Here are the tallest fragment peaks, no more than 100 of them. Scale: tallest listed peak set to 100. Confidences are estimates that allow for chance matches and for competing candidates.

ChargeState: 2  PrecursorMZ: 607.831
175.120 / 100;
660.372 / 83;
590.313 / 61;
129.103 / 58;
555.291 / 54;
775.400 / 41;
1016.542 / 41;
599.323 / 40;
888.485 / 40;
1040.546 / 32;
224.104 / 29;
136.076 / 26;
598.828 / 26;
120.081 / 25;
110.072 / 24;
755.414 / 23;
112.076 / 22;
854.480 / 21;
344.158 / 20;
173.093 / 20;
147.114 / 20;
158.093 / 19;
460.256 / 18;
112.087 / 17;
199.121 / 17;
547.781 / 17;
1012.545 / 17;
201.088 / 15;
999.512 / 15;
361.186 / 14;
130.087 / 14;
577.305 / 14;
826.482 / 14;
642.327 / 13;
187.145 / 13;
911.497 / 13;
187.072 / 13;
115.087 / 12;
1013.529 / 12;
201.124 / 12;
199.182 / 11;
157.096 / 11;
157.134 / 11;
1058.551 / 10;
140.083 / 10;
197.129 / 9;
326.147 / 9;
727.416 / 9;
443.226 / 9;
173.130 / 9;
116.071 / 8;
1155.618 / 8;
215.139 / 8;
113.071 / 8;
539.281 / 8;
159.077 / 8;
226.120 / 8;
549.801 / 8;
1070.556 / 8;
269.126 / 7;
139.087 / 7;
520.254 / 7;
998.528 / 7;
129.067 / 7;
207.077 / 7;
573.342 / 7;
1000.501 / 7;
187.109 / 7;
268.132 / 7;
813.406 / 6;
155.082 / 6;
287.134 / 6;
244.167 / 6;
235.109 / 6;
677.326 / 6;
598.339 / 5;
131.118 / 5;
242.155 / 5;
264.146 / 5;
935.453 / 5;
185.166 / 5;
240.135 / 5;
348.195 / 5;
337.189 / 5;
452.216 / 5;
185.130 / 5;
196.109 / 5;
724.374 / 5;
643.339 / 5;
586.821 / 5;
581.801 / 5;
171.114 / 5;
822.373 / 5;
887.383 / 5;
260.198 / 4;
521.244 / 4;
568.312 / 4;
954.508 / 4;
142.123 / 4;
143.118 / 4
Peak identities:
175.120,y1
361.186,y3
460.256,y4
573.342,y5
660.372,y6
775.400,y7
888.485,y8
1016.542,y9
199.121,b1
555.291,b4
642.327,b5
755.414,b6
854.480,b7
911.497,b8
1040.546,b9
158.093,y1-NH3
287.134,y2-NH3
344.158,y3-NH3
443.226,y4-NH3
643.339,y6-NH3
998.528,y9-H2O
999.512,y9-NH3
727.416,a6
826.482,a7
1012.545,a9
598.828,prec-H2O(2+)
599.323,prec-NH3(2+)
129.103,internal-VG-CO
157.096,internal-VG
159.077,internal-GE-CO
173.130,internal-SI-CO
187.072,internal-GE
201.124,internal-SI
112.087,imm R-NH3
Likeliest peptide: [Acetyl]-RQLDSIVGER - 90%
Modified residues: acetylation on the N-terminus | Elemental formula: C50H87N17O18 | Explained intensity: 56% | Order not fixed by the main ion series: none

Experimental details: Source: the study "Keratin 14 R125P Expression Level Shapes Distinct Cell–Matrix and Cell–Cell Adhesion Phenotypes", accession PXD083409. The sample under study is from Homo sapiens. Experimental condition: material: integrin adhesion complexes from keratinocytes; time: 72 h culture; extract: DTBP-crosslinked integrin adhesion complex isolation, in-gel trypsin digestion. Enzyme: trypsin. Which instrument? Q Exactive HF.